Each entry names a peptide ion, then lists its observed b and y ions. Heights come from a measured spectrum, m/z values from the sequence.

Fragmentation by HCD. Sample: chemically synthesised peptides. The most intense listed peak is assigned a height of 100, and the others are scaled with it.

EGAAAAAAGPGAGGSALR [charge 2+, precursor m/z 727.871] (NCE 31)
842.448 = 100 "y10"
913.485 = 70 "y11"
984.522 = 55 "y12"
785.426 = 54 "y9"
1055.559 = 43 "y13"
471.220 = 23 "b6"
542.257 = 20 "b7"
400.183 = 19 "b5"
1126.596 = 17 "y14"
329.146 = 14 "b4"
258.108 = 14 "b3"
560.315 = 11 "y6"
613.294 = 9 "b8"
670.315 = 5 "b9"
175.119 = 5 "y1"
187.071 = 4 "b2"
393.217 = 3 "y9^2+"
503.294 = 2 "y5"
631.352 = 2 "y7"
1197.633 = 2 "y15"
421.728 = 2 "y10^2+"
688.374 = 2 "y8"

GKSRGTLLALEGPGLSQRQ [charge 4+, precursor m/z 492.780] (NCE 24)
518.268 = 100 "y4"
669.380 = 77 "b14^2+"
592.343 = 76 "b12^2+"
393.217 = 49 "y7^2+"
499.311 = 36 "b10^2+"
688.374 = 27 "y6"
563.833 = 26 "b11^2+"
442.769 = 23 "b9^2+"
421.728 = 22 "y8^2+"
431.236 = 22 "y3"
631.352 = 15 "y5"
259.638 = 14 "y4^2+"
725.922 = 9 "b15^2+"
407.251 = 8 "b8^2+"
316.180 = 8 "y5^2+"
303.178 = 7 "y2"
446.589 = 6 "b14^3+"
484.284 = 6 "b15^3+"
785.426 = 5 "y7"
147.076 = 5 "y1"
884.531 = 4 "b9"
513.295 = 4 "b16^3+"
376.224 = 4 "b11^3+"
842.448 = 3 "y8"
395.231 = 3 "b12^3+"
813.494 = 3 "b8"
640.870 = 2 "b13^2+"
700.410 = 2 "b7"
997.615 = 2 "b10"
350.709 = 2 "b7^2+"
608.015 = 1 "b18^3+"
427.582 = 1 "b13^3+"
486.249 = 1 "y9^2+"
1126.658 = 1 "b11"
216.122 = 1 "y3^2+"
1183.679 = 1 "b12"
186.124 = 1 "b2"
587.326 = 1 "b6"
333.210 = 1 "b10^3+"
971.490 = 1 "y9"
634.852 = 1 "y12^2+"

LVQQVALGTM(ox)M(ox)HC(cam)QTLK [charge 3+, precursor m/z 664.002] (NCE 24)
711.831 = 100 "y12^2+"
889.423 = 73 "y15^2+"
761.365 = 61 "y13^2+"
825.394 = 54 "y14^2+"
619.770 = 52 "y10^2+"
213.160 = 32 "b2"
676.312 = 31 "y11^2+"
341.218 = 24 "b3"
568.345 = 13 "b5"
469.277 = 11 "b4"
938.958 = 7 "y16^2+"
147.113 = 5 "y1"
591.259 = 4 "y9^2+"
815.381 = 4 "b14^2+"
1238.533 = 4 "y10"
540.735 = 3 "y8^2+"

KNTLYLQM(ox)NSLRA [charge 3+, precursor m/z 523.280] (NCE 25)
620.340 = 100 "b5"
707.350 = 74 "y6"
560.315 = 69 "y5"
733.424 = 52 "b6"
446.272 = 32 "y4"
418.208 = 29 "y7^2+"
474.750 = 23 "y8^2+"
457.277 = 23 "b4"
359.240 = 22 "y3"
354.179 = 21 "y6^2+"
504.763 = 20 "b8^2+"
835.409 = 20 "y7"
861.483 = 18 "b7"
431.245 = 15 "b7^2+"
367.216 = 15 "b6^2+"
556.282 = 13 "y9^2+"
246.156 = 11 "y2"
605.300 = 6 "b10^2+"
243.145 = 5 "b2"
310.674 = 4 "b5^2+"
344.193 = 4 "b3"
280.661 = 3 "y5^2+"
948.493 = 2 "y8"
561.784 = 2 "b9^2+"
1008.518 = 2 "b8"
739.893 = 2 "b12^2+"
612.824 = 2 "y10^2+"

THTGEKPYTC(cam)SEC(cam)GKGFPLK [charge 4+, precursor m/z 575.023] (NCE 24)
686.992 = 100 "y18^3+"
239.114 = 48 "b2"
653.310 = 18 "y17^3+"
548.590 = 16 "y14^3+"
147.113 = 14 "y1"
717.659 = 11 "b19^3+"
822.381 = 9 "y14^2+"
654.321 = 9 "b6"
647.614 = 8 "b17^3+"
692.323 = 7 "y12^2+"
340.162 = 7 "b3"
453.747 = 6 "y8^2+"
696.298 = 5 "b12^2+"
561.340 = 5 "y5"
679.965 = 5 "b18^3+"
561.784 = 4 "y10^2+"
357.250 = 4 "y3"
457.722 = 3 "b8^2+"
526.226 = 3 "b5"
641.800 = 3 "y11^2+"
773.855 = 3 "y13^2+"
804.825 = 2 "b14^2+"
376.190 = 2 "b7^2+"
598.591 = 1 "b16^3+"
591.288 = 1 "y15^3+"
508.246 = 1 "b9^2+"
579.584 = 1 "b15^3+"
634.303 = 1 "y16^3+"
970.917 = 1 "b17^2+"
631.777 = 1 "b11^2+"
260.197 = 1 "y2"
746.456 = 1 "y7"
373.732 = 1 "y7^2+"
776.314 = 1 "b13^2+"
518.268 = 1 "y9^2+"
327.664 = 1 "b6^2+"
345.221 = 1 "y6^2+"

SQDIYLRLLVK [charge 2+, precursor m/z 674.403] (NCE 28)
1102.625 = 100 "b9"
331.125 = 99 "b3"
904.598 = 98 "y7"
1132.709 = 97 "y9"
1201.694 = 83 "b10"
216.098 = 76 "b2"
147.113 = 76 "y1"
246.181 = 72 "y2"
509.345 = 54 "y8^2+"
741.535 = 37 "y6"
1017.682 = 34 "y8"
989.541 = 33 "b8"
495.274 = 30 "b8^2+"
628.450 = 30 "y5"
566.858 = 29 "y9^2+"
444.209 = 26 "b4"
876.457 = 19 "b7"
551.816 = 19 "b9^2+"
438.732 = 16 "b7^2+"
630.887 = 14 "y10^2+"
359.265 = 11 "y3"
472.349 = 10 "y4"
601.351 = 8 "b10^2+"
607.272 = 7 "b5"

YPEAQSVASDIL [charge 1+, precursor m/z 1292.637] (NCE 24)
1161.542 = 100 "b11"
1048.458 = 69 "b10"
775.362 = 50 "b7"
846.399 = 39 "b8"
589.262 = 25 "b5"
676.294 = 14 "b6"
933.431 = 12 "b9"
832.441 = 7 "y8"
903.478 = 6 "y9"
1129.573 = 5 "y11"
461.203 = 3 "b4"
704.383 = 3 "y7"
390.166 = 2 "b3"
1032.521 = 2 "y10"
261.123 = 1 "b2"
518.282 = 1 "y5"
617.350 = 1 "y6"

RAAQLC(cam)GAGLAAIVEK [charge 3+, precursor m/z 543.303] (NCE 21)
630.382 = 100 "y6"
800.488 = 92 "y8"
928.546 = 54 "y10"
540.325 = 50 "b5"
885.436 = 45 "b9"
559.345 = 42 "y5"
414.711 = 37 "b8^2+"
443.222 = 33 "b9^2+"
757.377 = 32 "b7"
499.764 = 30 "b10^2+"
427.241 = 28 "b4"
379.192 = 24 "b7^2+"
535.282 = 21 "b11^2+"
743.466 = 20 "y7"
700.356 = 19 "b6"
544.792 = 18 "y11^2+"
350.682 = 15 "b6^2+"
270.666 = 15 "b5^2+"
488.308 = 14 "y4"
871.525 = 13 "y9"
828.414 = 13 "b8"
375.224 = 13 "y3"
570.801 = 10 "b12^2+"
372.237 = 9 "y7^2+"
276.155 = 8 "y2"
1088.577 = 7 "y11"
436.266 = 7 "y9^2+"
464.777 = 6 "y10^2+"
147.113 = 6 "y1"
627.343 = 5 "b13^2+"
400.747 = 3 "y8^2+"
214.124 = 3 "b4^2+"
601.334 = 3 "y12^2+"
998.520 = 3 "b10"
676.877 = 2 "b14^2+"
315.695 = 2 "y6^2+"
741.398 = 1 "b15^2+"
700.882 = 1 "y14^2+"
1140.594 = 1 "b12"

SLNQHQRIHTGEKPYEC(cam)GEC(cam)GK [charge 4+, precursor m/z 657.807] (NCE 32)
810.034 = 100 "y20^3+"
729.334 = 68 "y18^3+"
550.213 = 65 "y9^2+"
1099.418 = 59 "y9"
710.260 = 57 "y6"
839.302 = 49 "y7"
701.353 = 43 "b12^2+"
765.400 = 40 "b13^2+"
683.647 = 37 "y17^3+"
201.123 = 35 "b2"
204.134 = 34 "y2"
364.165 = 30 "y3"
826.346 = 29 "y14^2+"
147.113 = 29 "y1"
1002.366 = 25 "y8"
755.687 = 21 "b19^3+"
432.725 = 20 "b7^2+"
580.284 = 19 "b5"
757.816 = 19 "y13^2+"
557.797 = 18 "b9^2+"
315.166 = 14 "b3"

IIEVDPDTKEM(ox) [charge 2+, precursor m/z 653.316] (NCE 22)
736.318 = 100 "y6"
1079.456 = 80 "y9"
851.345 = 70 "y7"
227.175 = 61 "b2"
356.218 = 58 "b3"
950.414 = 47 "y8"
570.313 = 39 "b5"
455.286 = 21 "b4"
540.232 = 20 "y9^2+"
596.774 = 12 "y10^2+"
166.053 = 11 "y1"
1140.578 = 10 "b10"
524.238 = 8 "y4"
368.663 = 7 "y6^2+"
423.191 = 5 "y3"
639.265 = 5 "y5"
426.176 = 4 "y7^2+"
1192.540 = 4 "y10"
295.096 = 2 "y2"
570.793 = 2 "b10^2+"
1011.536 = 2 "b9"
883.441 = 2 "b8"
782.393 = 1 "b7"
475.710 = 1 "y8^2+"

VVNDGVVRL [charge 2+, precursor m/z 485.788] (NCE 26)
772.431 = 100 "y7"
199.144 = 36 "b2"
543.361 = 21 "y5"
658.388 = 17 "y6"
387.271 = 10 "y3"
871.500 = 9 "y8"
313.187 = 5 "b3"
288.203 = 4 "y2"
386.719 = 4 "y7^2+"
436.253 = 4 "y8^2+"
428.214 = 3 "b4"
485.235 = 1 "b5"
420.240 = 1 "b8^2+"
132.102 = 1 "y1"
584.304 = 1 "b6"
683.372 = 1 "b7"
839.473 = 1 "b8"
329.698 = 1 "y6^2+"

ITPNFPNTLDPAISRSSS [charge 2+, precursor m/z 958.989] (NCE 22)
851.923 = 100 "y16^2+"
1344.675 = 27 "y13"
804.421 = 20 "y8"
902.447 = 7 "y17^2+"
573.303 = 7 "b5"
746.376 = 6 "y14^2+"
919.448 = 6 "y9"
523.247 = 4 "y5"
672.841 = 4 "y13^2+"
1491.744 = 3 "y14"
1702.839 = 3 "y16"
1032.532 = 2 "y10"
1113.557 = 2 "b10"
215.139 = 2 "b2"
460.228 = 2 "y9^2+"
784.399 = 1 "b7"
1247.623 = 1 "y12"
1133.580 = 1 "y11"
1605.787 = 1 "y15"
636.331 = 1 "y6"
426.235 = 1 "b4"
998.531 = 1 "b9"
1394.731 = 1 "b13"
436.215 = 1 "y4"
885.446 = 1 "b8"
803.397 = 1 "y15^2+"
906.468 = 1 "b17^2+"
707.368 = 1 "y7"
1281.647 = 1 "b12"
670.356 = 1 "b6"

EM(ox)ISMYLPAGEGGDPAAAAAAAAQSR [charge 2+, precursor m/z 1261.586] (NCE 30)
1055.559 = 100 "y12"
1638.783 = 83 "y19"
771.305 = 20 "b6"
1284.629 = 17 "y15"
819.895 = 17 "y19^2+"
277.085 = 15 "b2"
816.432 = 15 "y9"
461.247 = 13 "y4"
603.321 = 13 "y6"
674.358 = 13 "y7"
532.284 = 13 "y5"
745.395 = 12 "y8"
390.169 = 12 "b3"
1470.693 = 9 "y17"
884.389 = 8 "b7"
477.201 = 8 "b4"
1751.867 = 7 "y20"
887.469 = 6 "y10"
876.437 = 6 "y20^2+"
262.151 = 5 "y2"
390.210 = 4 "y3"
1227.608 = 3 "y14"
1413.672 = 3 "y16"
1541.730 = 3 "y18"
175.119 = 2 "y1"
1170.586 = 2 "y13"
1914.930 = 2 "y21"

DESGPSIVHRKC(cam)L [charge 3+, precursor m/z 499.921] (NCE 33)
627.343 = 100 "y11^2+"
583.827 = 36 "y10^2+"
245.077 = 34 "b2"
555.316 = 33 "y9^2+"
812.456 = 19 "y6"
713.388 = 17 "y5"
576.329 = 8 "y4"
132.102 = 8 "y1"
506.790 = 8 "y8^2+"
406.732 = 7 "y6^2+"
292.133 = 5 "y2"
463.274 = 5 "y7^2+"
1012.572 = 4 "y8"
691.864 = 4 "y12^2+"
925.540 = 3 "y7"
420.228 = 3 "y3"
357.197 = 2 "y5^2+"
332.109 = 2 "b3"